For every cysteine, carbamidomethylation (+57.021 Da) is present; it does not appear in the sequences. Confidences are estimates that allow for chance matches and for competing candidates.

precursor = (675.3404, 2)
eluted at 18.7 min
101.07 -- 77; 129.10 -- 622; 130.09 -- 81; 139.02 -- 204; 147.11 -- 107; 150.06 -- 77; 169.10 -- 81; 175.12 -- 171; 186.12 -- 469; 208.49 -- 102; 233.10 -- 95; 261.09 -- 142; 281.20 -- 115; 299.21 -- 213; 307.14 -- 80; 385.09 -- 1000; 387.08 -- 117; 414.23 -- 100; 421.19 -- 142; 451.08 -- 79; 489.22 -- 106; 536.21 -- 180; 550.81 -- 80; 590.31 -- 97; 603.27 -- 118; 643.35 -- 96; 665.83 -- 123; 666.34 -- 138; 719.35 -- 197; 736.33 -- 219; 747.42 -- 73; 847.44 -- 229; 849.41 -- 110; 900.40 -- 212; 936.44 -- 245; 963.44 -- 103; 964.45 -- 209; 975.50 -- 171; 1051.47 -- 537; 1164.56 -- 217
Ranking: {"GKIN[+0.9840]SITVDNCK": "99%"}
Modifications: deamidation on N4
Precursor error: +0.4 ppm
Share of listed intensity explained: 49%
Backbone bonds with an ion: 9 of 11
From protein: Adenylyl cyclase-associated protein 1 (CAP1, Q01518)
Location: 365-376
Species: Homo sapiens
Identified fragments: {"147.11": "y1", "307.14": "y2", "421.19": "y3", "536.21": "y4", "736.33": "y6", "849.41": "y7", "936.44": "y8", "1051.47": "y9", "1164.56": "y10", "186.12": "b2", "299.21": "b3", "414.23": "b4", "129.10": "y1-18", "130.09": "y1-17", "169.10": "b2-17", "281.20": "b3-18", "666.34": "parent-18(2+)"}

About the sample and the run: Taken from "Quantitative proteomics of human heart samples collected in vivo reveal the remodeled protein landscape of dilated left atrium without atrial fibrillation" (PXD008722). The origin of the sample is Homo sapiens. Digest: trypsin. Tandem mass spectra were obtained on Q Exactive by means of HCD fragmentation.